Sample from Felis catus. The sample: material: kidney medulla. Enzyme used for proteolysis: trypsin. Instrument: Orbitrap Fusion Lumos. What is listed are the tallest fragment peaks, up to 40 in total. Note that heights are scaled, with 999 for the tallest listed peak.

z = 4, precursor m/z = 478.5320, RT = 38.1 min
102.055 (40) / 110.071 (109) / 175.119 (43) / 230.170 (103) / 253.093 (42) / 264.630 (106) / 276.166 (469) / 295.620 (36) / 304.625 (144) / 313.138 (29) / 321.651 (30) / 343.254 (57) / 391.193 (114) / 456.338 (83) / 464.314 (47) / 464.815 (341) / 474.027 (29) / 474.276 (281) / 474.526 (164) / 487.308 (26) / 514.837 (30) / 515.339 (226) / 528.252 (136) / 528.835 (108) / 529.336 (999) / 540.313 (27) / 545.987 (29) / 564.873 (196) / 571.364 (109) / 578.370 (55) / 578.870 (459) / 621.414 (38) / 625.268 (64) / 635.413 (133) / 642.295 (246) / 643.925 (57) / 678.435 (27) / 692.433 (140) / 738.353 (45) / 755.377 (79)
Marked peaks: 175.12 -> y1, 276.17 -> y2, 391.19 -> y3, 528.25 -> y4, 264.63 -> y4++, 642.30 -> y5, 321.65 -> y5++, 755.38 -> y6, 343.25 -> b1, 456.34 -> b2, 571.36 -> b3, 464.82 -> b4++, 529.34 -> b5++, 578.87 -> b6++, 635.41 -> b7++, 692.43 -> b8++, 545.99 -> b10+++, 625.27 -> y5-NH3, 313.14 -> y5-NH3++, 738.35 -> y6-NH3, 474.03 -> p-H2O++++, 474.28 -> p-NH3++++, 253.09 -> internal HD, 487.31 -> internal K[TMT6plex]E, 102.06 -> imm. E, 110.07 -> imm. H, 230.17 -> tag ion, 474.53 -> p-NH3++++ 13C
Putative peptide: [TMT6plex]-LIDK[TMT6plex]EVINHDTR (confidence 99%)
PTMs: a TMT 6/10/11-plex tag on the N-terminus and a TMT 6/10/11-plex tag on K4
Elemental formula: C78[13C]8H145N21[15N]2O25
Precursor error: -0.1 ppm
Cleavages seen: 11 of 11
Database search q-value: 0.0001